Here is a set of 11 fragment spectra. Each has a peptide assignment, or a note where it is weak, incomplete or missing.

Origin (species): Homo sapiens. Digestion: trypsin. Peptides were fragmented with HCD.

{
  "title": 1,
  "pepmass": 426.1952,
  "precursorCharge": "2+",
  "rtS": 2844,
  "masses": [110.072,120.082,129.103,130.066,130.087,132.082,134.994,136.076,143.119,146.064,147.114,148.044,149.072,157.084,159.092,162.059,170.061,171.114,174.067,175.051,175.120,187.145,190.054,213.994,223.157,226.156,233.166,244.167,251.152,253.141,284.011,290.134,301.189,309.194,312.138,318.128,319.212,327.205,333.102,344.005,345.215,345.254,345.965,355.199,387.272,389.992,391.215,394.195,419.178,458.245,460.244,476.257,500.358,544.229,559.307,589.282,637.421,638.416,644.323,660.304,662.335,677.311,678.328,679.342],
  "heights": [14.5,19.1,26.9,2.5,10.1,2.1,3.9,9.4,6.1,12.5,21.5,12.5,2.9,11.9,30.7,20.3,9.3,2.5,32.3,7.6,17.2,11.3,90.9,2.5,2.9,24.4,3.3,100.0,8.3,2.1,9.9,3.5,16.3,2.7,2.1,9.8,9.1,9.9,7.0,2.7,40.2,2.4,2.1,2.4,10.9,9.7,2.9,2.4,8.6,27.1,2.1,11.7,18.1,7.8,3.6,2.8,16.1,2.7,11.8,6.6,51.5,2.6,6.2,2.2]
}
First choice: [Acetyl]-M[Oxidation]WMTPK 0.99
Labelled peaks:
m/z 129.103: y1-H2O
m/z 130.087: y1-NH3
m/z 147.114: y1
m/z 159.092: W immonium
m/z 162.059: a1
m/z 190.054: b1
m/z 226.156: y2-H2O
m/z 244.167: y2
m/z 290.134: int WM-CO
m/z 312.138: b2-CH4SO
m/z 318.128: int WM
m/z 327.205: y3-H2O
m/z 345.215: y3
m/z 394.195: p-CH4SO^2
m/z 419.178: int WMT
m/z 458.245: y4-H2O
m/z 476.257: y4
m/z 544.229: b4-CH4SO
m/z 644.323: y5-H2O
m/z 662.335: y5

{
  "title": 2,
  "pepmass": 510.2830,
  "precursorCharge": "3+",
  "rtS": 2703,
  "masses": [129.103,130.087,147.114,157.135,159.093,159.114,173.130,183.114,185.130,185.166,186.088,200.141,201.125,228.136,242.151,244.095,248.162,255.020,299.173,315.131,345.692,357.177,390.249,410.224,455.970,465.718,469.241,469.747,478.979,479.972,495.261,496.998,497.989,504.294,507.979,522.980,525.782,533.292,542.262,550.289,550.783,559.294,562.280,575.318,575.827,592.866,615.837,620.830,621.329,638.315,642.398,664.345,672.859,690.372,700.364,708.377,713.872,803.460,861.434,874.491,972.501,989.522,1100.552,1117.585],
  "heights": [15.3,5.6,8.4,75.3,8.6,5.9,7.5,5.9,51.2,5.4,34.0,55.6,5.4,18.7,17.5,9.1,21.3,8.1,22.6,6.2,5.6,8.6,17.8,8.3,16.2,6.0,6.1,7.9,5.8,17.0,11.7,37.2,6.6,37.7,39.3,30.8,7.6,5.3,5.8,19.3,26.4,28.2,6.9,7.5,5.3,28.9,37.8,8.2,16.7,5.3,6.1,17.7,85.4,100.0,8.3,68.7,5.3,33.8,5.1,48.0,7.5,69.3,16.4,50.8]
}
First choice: IANIQDAIWNSRK 0.99
Labelled peaks:
m/z 129.103: y1-H2O
m/z 130.087: y1-NH3
m/z 147.114: y1
m/z 157.135: a2
m/z 159.093: W immonium
m/z 185.130: b2
m/z 186.088: int AN
m/z 200.141: int NI-CO
m/z 228.136: int NI
m/z 242.151: int IQ
m/z 244.095: int QD
m/z 299.173: b3
m/z 315.131: int QDA
m/z 345.692: y5^2
m/z 357.177: int IQD
m/z 390.249: y3
m/z 495.261: y8^2
m/z 504.294: y4
m/z 550.289: y9-H2O^2
m/z 550.783: y9-NH3^2
m/z 559.294: y9^2
m/z 615.837: y10^2
m/z 638.315: b6-NH3
m/z 664.345: y11-NH3^2
m/z 672.859: y11^2
m/z 690.372: y5
m/z 708.377: y12^2
m/z 803.460: y6
m/z 874.491: y7
m/z 972.501: y8-NH3
m/z 989.522: y8
m/z 1100.552: y9-NH3
m/z 1117.585: y9

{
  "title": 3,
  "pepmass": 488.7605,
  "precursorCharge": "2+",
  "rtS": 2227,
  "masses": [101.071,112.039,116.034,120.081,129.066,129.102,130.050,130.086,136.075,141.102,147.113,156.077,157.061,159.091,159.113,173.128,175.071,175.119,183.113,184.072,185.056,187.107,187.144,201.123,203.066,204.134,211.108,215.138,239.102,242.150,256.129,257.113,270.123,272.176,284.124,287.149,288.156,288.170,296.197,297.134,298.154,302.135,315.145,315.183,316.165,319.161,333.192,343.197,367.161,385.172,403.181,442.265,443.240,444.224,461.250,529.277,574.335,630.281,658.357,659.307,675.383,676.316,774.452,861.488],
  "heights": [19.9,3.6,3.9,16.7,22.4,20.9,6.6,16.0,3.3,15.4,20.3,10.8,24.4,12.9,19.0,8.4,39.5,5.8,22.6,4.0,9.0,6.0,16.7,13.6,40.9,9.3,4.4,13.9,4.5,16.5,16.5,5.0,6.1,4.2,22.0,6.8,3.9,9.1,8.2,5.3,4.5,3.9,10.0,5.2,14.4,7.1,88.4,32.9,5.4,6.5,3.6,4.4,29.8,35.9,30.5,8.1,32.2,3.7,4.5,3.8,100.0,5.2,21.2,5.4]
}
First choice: N[Deamidated]SVTLQWK 0.99
Labelled peaks:
m/z 101.071: Q immonium
m/z 129.102: y1-H2O
m/z 130.086: y1-NH3
m/z 147.113: y1
m/z 159.091: W immonium
m/z 159.113: int SV-CO
m/z 173.128: int VT-CO
m/z 175.071: a2
m/z 183.113: int VT-H2O
m/z 185.056: b2-H2O
m/z 187.107: int SV
m/z 187.144: int TL-CO
m/z 201.123: int VT
m/z 203.066: b2
m/z 215.138: int TL
m/z 242.150: int LQ
m/z 284.124: b3-H2O
m/z 287.149: int QW-CO
m/z 288.156: int SVT
m/z 302.135: b3
m/z 315.145: int QW
m/z 315.183: y2-H2O
m/z 316.165: y2-NH3
m/z 333.192: y2
m/z 343.197: int TLQ
m/z 385.172: b4-H2O
m/z 403.181: b4
m/z 442.265: int VTLQ
m/z 443.240: y3-H2O
m/z 444.224: y3-NH3
m/z 461.250: y3
m/z 529.277: int TLQW
m/z 574.335: y4
m/z 658.357: y5-NH3
m/z 675.383: y5
m/z 774.452: y6
m/z 861.488: y7

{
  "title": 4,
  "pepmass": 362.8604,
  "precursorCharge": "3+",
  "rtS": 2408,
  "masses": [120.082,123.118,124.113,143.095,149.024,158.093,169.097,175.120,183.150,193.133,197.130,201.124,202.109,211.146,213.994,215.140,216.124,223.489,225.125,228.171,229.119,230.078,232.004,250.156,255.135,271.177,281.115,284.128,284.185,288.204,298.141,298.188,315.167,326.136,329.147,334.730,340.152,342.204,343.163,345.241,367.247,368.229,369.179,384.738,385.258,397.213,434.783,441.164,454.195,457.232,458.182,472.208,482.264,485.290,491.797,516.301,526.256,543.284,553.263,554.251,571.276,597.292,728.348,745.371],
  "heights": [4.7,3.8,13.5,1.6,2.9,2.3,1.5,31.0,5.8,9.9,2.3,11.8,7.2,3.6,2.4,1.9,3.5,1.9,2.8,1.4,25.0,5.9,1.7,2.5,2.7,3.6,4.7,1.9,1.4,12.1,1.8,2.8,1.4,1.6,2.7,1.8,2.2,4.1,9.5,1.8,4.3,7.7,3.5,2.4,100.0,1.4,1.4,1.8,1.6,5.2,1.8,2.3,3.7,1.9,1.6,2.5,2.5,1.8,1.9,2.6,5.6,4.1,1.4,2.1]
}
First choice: VELDNMPLR 0.99
Labelled peaks:
m/z 158.093: y1-NH3
m/z 175.120: y1
m/z 183.150: int PL-CO
m/z 193.133: y3^2
m/z 201.124: a2
m/z 211.146: int PL
m/z 229.119: b2
m/z 230.078: int DN
m/z 271.177: y2-NH3
m/z 288.204: y2
m/z 342.204: b3
m/z 343.163: int LDN
m/z 367.247: y3-H2O
m/z 368.229: y3-NH3
m/z 385.258: y3
m/z 457.232: b4
m/z 472.208: int ELDN
m/z 516.301: y4
m/z 543.284: a5
m/z 553.263: b5-H2O
m/z 554.251: b5-NH3
m/z 571.276: b5
m/z 728.348: y6-NH3
m/z 745.371: y6

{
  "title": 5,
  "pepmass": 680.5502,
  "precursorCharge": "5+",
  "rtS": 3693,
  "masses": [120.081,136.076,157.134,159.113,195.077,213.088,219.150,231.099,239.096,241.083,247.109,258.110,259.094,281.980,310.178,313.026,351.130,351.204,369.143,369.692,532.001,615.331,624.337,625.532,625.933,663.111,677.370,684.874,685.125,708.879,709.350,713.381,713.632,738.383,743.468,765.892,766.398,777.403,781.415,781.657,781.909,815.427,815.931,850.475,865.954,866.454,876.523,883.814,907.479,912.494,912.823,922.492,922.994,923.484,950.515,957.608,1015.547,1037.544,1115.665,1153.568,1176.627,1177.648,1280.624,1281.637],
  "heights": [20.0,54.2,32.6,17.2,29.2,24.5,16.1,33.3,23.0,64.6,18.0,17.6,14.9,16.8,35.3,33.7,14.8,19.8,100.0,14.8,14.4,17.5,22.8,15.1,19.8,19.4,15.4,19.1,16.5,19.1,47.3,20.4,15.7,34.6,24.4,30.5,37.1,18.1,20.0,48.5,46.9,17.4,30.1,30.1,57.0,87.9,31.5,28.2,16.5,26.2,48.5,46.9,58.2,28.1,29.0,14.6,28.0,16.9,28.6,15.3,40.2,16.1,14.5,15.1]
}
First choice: EEQYNSTYRVVSVLTVLHQDWLNGKEYK 0.99
Labelled peaks:
m/z 136.076: Y immonium
m/z 231.099: a2
m/z 241.083: b2-H2O
m/z 259.094: b2
m/z 310.178: y2
m/z 369.143: b3-H2O
m/z 369.692: y6^2
m/z 615.331: y15^3
m/z 624.337: y5
m/z 677.370: y17^3
m/z 709.350: y11^2
m/z 738.383: y6
m/z 765.892: y12^2
m/z 766.398: y12^2 M+1
m/z 815.427: y13^2
m/z 815.931: y13^2 M+1
m/z 865.954: y14^2
m/z 866.454: y14^2 M+1
m/z 912.494: y23^3
m/z 912.823: y23^3 M+1
m/z 922.492: y15^2
m/z 922.994: y15^2 M+1
m/z 950.515: y24^3
m/z 1015.547: y17^2
m/z 1037.544: y8
m/z 1280.624: y10
m/z 1281.637: y10 M+1

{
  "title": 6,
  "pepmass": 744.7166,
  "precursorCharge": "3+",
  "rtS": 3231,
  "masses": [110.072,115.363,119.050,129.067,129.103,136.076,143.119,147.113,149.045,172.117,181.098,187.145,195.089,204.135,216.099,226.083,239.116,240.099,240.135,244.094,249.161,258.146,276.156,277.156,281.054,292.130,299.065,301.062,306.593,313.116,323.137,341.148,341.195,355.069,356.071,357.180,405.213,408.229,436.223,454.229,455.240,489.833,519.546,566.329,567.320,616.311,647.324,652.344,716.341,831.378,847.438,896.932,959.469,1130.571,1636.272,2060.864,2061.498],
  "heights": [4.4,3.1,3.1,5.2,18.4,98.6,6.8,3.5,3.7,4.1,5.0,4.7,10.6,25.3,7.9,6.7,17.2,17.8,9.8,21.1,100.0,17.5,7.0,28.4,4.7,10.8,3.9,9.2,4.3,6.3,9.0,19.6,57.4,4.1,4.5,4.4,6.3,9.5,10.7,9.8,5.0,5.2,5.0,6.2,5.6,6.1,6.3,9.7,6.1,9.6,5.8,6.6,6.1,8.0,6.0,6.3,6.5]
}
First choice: LYQQTLLQDGLKDM[Oxidation]LDHGK 0.90
Labelled peaks:
m/z 110.072: H immonium
m/z 129.103: y1-H2O
m/z 136.076: Y immonium
m/z 147.113: y1
m/z 195.089: int HG
m/z 204.135: y2
m/z 216.099: int QD-CO
m/z 244.094: int QD
m/z 249.161: a2
m/z 277.156: b2
m/z 292.130: int YQ
m/z 341.195: y3
m/z 357.180: int LQD
m/z 405.213: b3
m/z 616.311: b5-H2O
m/z 652.344: y6-CH4SO
m/z 716.341: y6
m/z 831.378: y7
m/z 959.469: y8

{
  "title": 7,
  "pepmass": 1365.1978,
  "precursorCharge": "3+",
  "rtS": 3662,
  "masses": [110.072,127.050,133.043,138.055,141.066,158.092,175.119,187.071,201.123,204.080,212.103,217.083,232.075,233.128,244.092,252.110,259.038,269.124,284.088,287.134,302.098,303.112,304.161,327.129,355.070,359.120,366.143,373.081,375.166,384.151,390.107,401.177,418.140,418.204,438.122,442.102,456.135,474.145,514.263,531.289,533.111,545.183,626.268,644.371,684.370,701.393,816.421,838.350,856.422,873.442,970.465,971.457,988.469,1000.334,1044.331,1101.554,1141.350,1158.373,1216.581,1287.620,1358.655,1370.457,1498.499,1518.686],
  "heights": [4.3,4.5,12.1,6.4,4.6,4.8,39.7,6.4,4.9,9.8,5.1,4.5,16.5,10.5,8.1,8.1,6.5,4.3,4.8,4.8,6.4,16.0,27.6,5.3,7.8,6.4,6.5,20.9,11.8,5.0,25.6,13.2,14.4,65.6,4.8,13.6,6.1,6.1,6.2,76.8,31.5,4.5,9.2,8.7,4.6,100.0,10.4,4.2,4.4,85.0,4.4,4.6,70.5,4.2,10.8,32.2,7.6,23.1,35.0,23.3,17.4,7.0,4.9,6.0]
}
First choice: C[Carbamidomethyl]DNC[Carbamidomethyl]PYNHNPDQADTDNN[Deamidated]GEGDAC[Carbamidomethyl]AADIDGDGILNER 0.50; C[Carbamidomethyl]DNC[Carbamidomethyl]PYNHNPDQADTDN[Deamidated]NGEGDAC[Carbamidomethyl]AADIDGDGILNER 0.10; C[Carbamidomethyl]DNC[Carbamidomethyl]PYNHN[Deamidated]PDQADTDNNGEGDAC[Carbamidomethyl]AADIDGDGILNER 0.10; C[Carbamidomethyl]DNC[Carbamidomethyl]PYN[Deamidated]HNPDQADTDNNGEGDAC[Carbamidomethyl]AADIDGDGILNER 0.10
Too few site-determining ions to place the modification firmly.
Labelled peaks (best match):
m/z 110.072: H immonium
m/z 133.043: a1
m/z 158.092: y1-NH3
m/z 175.119: y1
m/z 187.071: int AD
m/z 204.080: int AC[Carbamidomethyl]-CO
m/z 212.103: int NP
m/z 217.083: int DT
m/z 232.075: int AC[Carbamidomethyl]
m/z 244.092: int DQ
m/z 252.110: int NH
m/z 284.088: int N[Deamidated]GE-H2O
m/z 287.134: y2-NH3
m/z 302.098: int N[Deamidated]GE
m/z 303.112: int AC[Carbamidomethyl]A
m/z 304.161: y2
m/z 327.129: int NPD
m/z 359.120: int N[Deamidated]GEG
m/z 373.081: b3-NH3
m/z 375.166: int PYN
m/z 390.107: b3
m/z 401.177: y3-NH3
m/z 418.140: int DAC[Carbamidomethyl]A
m/z 418.204: y3
m/z 514.263: y4-NH3
m/z 531.289: y4
m/z 533.111: b4-NH3
m/z 626.268: int PYNHN
m/z 644.371: y5
m/z 684.370: y6-NH3
m/z 701.393: y6
m/z 816.421: y7
m/z 856.422: y8-NH3
m/z 873.442: y8
m/z 970.465: y9-H2O
m/z 988.469: y9
m/z 1044.331: b8-NH3
m/z 1101.554: y10
m/z 1158.373: b9-NH3
m/z 1216.581: y11
m/z 1287.620: y12
m/z 1358.655: y13
m/z 1370.457: b11-NH3
m/z 1498.499: b12-NH3
m/z 1518.686: y14

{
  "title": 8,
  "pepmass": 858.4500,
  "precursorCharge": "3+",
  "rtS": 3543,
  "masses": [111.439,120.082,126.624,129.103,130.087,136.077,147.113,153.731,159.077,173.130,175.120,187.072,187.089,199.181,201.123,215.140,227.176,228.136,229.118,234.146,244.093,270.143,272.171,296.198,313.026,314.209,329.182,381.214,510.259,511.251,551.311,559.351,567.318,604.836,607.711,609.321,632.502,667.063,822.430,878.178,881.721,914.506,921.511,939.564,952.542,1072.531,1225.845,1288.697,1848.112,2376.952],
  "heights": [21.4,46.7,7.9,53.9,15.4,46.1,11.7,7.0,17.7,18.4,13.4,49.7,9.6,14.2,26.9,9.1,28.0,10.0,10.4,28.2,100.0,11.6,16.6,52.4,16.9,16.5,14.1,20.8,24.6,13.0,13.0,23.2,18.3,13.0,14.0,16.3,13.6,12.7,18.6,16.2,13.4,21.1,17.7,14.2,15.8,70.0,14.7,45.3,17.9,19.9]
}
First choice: DAGLGVYSLALLNNVSYNVVEFSK at M+1 0.70; DAGLGVYSLALLN[Deamidated]NVSYNVVEFSK 0.10; DAGLGVYSLALLNN[Deamidated]VSYNVVEFSK 0.05
Labelled peaks (best match):
m/z 120.082: F immonium
m/z 129.103: y1-H2O
m/z 130.087: y1-NH3
m/z 136.077: Y immonium
m/z 147.113: y1
m/z 159.077: a2
m/z 173.130: int SL-CO
m/z 187.072: b2
m/z 199.181: int LL-CO
m/z 201.123: int SL
m/z 227.176: int LL
m/z 228.136: int LN
m/z 229.118: int VE
m/z 234.146: y2
m/z 244.093: b3
m/z 381.214: y3
m/z 510.259: y4
m/z 609.321: y5
m/z 822.430: y7
m/z 1072.531: y9

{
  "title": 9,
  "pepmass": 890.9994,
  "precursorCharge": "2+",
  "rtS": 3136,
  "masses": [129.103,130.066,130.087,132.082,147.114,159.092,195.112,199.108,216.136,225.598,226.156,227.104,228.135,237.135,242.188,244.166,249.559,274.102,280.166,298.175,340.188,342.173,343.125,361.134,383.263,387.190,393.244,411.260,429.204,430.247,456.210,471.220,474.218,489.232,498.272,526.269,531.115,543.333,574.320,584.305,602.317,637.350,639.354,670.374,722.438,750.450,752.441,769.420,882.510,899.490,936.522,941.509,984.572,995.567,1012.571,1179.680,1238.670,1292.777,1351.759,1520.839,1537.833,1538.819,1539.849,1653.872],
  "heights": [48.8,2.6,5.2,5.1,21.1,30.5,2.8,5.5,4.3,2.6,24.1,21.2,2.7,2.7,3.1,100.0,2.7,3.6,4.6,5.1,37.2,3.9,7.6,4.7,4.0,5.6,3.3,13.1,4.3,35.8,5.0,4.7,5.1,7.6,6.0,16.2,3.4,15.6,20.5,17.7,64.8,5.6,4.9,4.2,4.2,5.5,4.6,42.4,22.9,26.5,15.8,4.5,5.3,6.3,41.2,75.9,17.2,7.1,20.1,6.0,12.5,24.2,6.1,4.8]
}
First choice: KSGSELPSILPEIWPK 0.99
Labelled peaks:
m/z 129.103: y1-H2O
m/z 130.087: y1-NH3
m/z 147.114: y1
m/z 159.092: W immonium
m/z 199.108: b2-NH3
m/z 216.136: b2
m/z 226.156: y2-H2O
m/z 227.104: int PE
m/z 244.166: y2
m/z 274.102: int GSE
m/z 280.166: int LPS-H2O
m/z 298.175: int LPS
m/z 340.188: int ELP
m/z 342.173: b4-H2O
m/z 361.134: int SGSE
m/z 387.190: int GSEL
m/z 411.260: int LPSI
m/z 430.247: y3
m/z 471.220: b5-H2O
m/z 489.232: b5
m/z 498.272: b10-NH3^2
m/z 526.269: int PEIW
m/z 543.333: y4
m/z 574.320: a6
m/z 584.305: b6-H2O
m/z 602.317: b6
m/z 769.420: y6
m/z 882.510: y7
m/z 899.490: b9
m/z 984.572: a10
m/z 1012.571: b10
m/z 1179.680: y10
m/z 1238.670: b12
m/z 1292.777: y11
m/z 1351.759: b13
m/z 1537.833: b14

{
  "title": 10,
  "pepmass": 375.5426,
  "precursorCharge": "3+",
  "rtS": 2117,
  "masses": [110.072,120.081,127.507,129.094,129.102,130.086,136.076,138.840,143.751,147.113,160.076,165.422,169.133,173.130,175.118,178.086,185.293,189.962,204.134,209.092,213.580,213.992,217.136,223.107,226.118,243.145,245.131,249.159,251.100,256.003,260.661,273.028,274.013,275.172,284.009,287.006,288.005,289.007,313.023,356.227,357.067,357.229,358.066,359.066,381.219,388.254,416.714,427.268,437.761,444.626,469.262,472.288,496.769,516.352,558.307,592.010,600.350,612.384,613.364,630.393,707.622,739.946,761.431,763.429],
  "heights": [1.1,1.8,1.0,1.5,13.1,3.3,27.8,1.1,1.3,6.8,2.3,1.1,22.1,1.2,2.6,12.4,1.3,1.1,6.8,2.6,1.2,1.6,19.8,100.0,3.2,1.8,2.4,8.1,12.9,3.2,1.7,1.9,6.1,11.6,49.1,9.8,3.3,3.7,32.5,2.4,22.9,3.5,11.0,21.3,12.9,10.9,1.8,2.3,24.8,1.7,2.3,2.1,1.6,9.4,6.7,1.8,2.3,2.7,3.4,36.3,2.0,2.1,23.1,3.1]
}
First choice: SYLMNKLAGK 0.99
Labelled peaks:
m/z 129.102: y1-H2O
m/z 130.086: y1-NH3
m/z 136.076: Y immonium
m/z 147.113: y1
m/z 204.134: y2
m/z 217.136: int LM-CO
m/z 223.107: a2
m/z 243.145: int NK
m/z 245.131: int LM
m/z 251.100: b2
m/z 275.172: y3
m/z 356.227: int NKL
m/z 381.219: y7^2
m/z 388.254: y4
m/z 427.268: int NKLA
m/z 437.761: y8^2
m/z 516.352: y5
m/z 613.364: y6-NH3
m/z 630.393: y6
m/z 761.431: y7

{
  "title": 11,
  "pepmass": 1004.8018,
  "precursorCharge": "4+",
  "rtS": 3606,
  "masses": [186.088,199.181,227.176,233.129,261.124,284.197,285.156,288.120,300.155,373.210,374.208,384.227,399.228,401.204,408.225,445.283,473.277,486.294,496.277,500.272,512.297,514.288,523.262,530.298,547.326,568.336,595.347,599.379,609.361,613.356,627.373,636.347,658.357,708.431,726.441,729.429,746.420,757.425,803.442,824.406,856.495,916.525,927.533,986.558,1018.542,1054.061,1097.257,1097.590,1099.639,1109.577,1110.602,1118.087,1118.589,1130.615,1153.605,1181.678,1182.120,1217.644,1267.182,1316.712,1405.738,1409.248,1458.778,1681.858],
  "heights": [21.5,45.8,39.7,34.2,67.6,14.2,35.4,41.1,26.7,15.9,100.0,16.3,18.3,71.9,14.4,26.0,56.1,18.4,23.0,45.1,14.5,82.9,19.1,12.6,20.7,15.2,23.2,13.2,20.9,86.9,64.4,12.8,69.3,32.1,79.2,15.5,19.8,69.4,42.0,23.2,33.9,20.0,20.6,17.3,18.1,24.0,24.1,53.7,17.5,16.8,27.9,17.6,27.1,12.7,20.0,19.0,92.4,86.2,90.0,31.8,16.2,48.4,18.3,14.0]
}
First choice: ILTDALVPYLVGQVVAGAQALQLFESHAGHLGPQLFNK at M+1 0.90
Labelled peaks:
m/z 186.088: int GQ
m/z 199.181: a2
m/z 227.176: b2
m/z 233.129: int PY-CO
m/z 261.124: int PY
m/z 284.197: int ALV
m/z 285.156: int VGQ
m/z 288.120: int TDA
m/z 300.155: int DAL
m/z 374.208: int PYL
m/z 384.227: int VGQV
m/z 399.228: int DALV
m/z 401.204: int LTDA
m/z 408.225: y3
m/z 473.277: int LVPY
m/z 486.294: a5
m/z 496.277: b5-H2O
m/z 514.288: b5
m/z 530.298: int PYLVG
m/z 599.379: a6
m/z 609.361: b6-H2O
m/z 627.373: b6
m/z 658.357: int PYLVGQ
m/z 708.431: b7-H2O
m/z 726.441: b7
m/z 746.420: y6
m/z 803.442: y7
m/z 916.525: y8
m/z 986.558: b9
m/z 1018.542: y18^2
m/z 1054.061: y19^2
m/z 1097.257: y31^3
m/z 1097.590: y31^3 M+1
m/z 1099.639: b10
m/z 1109.577: y20-NH3^2
m/z 1110.602: y10
m/z 1118.087: y20^2
m/z 1118.589: y20^2 M+1
m/z 1153.605: y21^2
m/z 1182.120: y22^2
m/z 1217.644: y23^2
m/z 1267.182: y24^2
m/z 1316.712: y25^2
m/z 1405.738: y13
m/z 1409.248: y27^2
m/z 1458.778: y28^2
m/z 1681.858: y15